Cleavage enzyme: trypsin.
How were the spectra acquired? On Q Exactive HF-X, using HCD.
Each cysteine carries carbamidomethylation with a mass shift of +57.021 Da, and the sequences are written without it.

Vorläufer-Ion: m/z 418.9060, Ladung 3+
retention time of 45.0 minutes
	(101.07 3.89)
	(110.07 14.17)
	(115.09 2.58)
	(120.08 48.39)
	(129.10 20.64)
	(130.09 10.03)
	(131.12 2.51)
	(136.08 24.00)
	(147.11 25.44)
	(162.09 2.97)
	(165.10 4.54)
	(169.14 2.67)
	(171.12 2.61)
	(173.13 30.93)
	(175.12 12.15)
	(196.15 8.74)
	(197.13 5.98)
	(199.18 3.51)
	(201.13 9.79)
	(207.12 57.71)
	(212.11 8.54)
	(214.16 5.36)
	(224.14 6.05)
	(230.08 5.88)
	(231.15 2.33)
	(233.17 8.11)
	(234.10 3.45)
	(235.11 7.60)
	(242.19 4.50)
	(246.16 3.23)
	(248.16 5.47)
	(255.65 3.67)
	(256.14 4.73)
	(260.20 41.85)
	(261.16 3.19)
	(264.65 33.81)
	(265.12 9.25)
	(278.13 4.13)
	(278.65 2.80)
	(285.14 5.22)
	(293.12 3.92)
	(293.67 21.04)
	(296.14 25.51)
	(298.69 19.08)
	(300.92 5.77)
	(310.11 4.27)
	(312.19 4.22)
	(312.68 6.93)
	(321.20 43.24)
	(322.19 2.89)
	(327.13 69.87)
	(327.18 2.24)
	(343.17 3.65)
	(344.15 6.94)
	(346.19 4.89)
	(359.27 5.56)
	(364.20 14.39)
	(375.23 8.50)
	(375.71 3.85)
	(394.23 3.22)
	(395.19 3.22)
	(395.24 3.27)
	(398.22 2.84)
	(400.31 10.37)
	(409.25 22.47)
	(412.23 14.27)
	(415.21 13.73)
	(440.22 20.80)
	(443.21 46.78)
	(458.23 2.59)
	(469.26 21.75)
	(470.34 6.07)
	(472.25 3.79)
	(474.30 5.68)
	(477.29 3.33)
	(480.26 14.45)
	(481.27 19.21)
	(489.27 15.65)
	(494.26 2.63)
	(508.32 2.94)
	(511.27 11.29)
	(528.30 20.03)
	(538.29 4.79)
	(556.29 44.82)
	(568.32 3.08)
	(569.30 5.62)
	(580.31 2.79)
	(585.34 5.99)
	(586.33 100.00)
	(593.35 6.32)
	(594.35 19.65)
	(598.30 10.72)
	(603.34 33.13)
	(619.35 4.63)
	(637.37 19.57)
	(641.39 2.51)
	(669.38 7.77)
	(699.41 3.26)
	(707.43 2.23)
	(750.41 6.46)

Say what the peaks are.
y1 +K (147.11), y2 +I (260.20), y3 +D (375.23), y4 +N (489.27), y5 +P (586.33), y5²⁺ (293.67), y6 +L (699.41), b3 +GTH (296.14), b4 +F (443.21), b5 +I (556.29), b5²⁺ (278.65), b6 +L (669.38), y1-H2O (129.10), y1-NH3 (130.09), y2-H2O (242.19), y4-NH3 (472.25), y5-H2O (568.32), y5-NH3 (569.30), b3-H2O (278.13), b5-H2O (538.29), a4 (415.21), a5 (528.30), a6 (641.39), internal PND (327.13), internal NDI (343.17), internal HFI (398.22), internal LPND (440.22), imm. H (110.07), imm. F (120.08)

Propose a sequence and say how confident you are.
GTHFILPNDIK
How sure: very high

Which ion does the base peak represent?
At m/z 586.33 the ion is y5, which denotes the last 5 residues (PNDIK), charge 1+.

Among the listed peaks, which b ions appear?
b3, b4, b5 and b6.

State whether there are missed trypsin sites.
It has none.